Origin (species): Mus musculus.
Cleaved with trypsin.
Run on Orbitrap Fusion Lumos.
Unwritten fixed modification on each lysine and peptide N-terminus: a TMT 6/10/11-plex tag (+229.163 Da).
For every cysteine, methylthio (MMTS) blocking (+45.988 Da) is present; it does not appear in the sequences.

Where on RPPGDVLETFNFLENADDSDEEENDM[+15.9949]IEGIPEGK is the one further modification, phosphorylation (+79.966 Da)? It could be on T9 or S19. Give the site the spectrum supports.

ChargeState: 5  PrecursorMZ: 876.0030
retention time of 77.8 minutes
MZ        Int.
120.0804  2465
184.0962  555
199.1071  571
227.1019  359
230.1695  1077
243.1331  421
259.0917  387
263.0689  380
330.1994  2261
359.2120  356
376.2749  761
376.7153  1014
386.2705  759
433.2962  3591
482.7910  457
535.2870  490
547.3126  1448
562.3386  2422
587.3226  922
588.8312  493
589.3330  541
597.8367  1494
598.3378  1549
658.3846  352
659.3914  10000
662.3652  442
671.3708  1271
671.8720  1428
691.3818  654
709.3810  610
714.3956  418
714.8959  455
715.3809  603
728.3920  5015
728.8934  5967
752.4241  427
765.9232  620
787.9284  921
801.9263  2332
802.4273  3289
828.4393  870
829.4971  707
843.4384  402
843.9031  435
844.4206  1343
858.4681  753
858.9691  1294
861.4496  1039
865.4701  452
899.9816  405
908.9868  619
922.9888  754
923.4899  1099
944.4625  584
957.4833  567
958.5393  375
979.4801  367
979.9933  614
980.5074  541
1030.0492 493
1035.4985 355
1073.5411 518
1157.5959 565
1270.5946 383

A modification at S19 accounts for b(9)^2 at 597.8367, b(11)^2 at 728.3920 and b(12)^2 at 801.9263, whereas one at T9 does not. The modified residue is S19: RPPGDVLETFNFLENADDS[+79.9663]DEEENDM[+15.9949]IEGIPEGK.

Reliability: very high, 99%
Annotated peaks: imm(F) at 120.0804 | int PE-CO at 199.1071 | int PE at 227.1019 | whole tag at 230.1695 | int LE at 243.1331 | int EE at 259.0917 | int DM[+15.9949] at 263.0689 | y(4)^2 at 330.1994 | y(1) at 376.2749 | b(5)^2 at 376.7153 | b(1) at 386.2705 | y(2) at 433.2962 | b(7)^2 at 482.7910 | b(8)^2 at 547.3126 | y(3) at 562.3386 | b(9)-H2O^2 at 588.8312 | b(9)-H2O^2+i at 589.3330 | b(9)^2 at 597.8367 | b(9)^2+i at 598.3378 | y(4) at 659.3914 | b(10)-H2O^2 at 662.3652 | b(10)^2 at 671.3708 | b(10)^2+i at 671.8720 | b(11)^2 at 728.3920 | b(11)^2+i at 728.8934 | b(5) at 752.4241 | b(12)^2 at 801.9263 | b(12)^2+i at 802.4273 | y(6) at 829.4971 | b(13)^2 at 858.4681 | b(13)^2+i at 858.9691 | b(14)^2 at 922.9888 | b(14)^2+i at 923.4899 | y(7) at 958.5393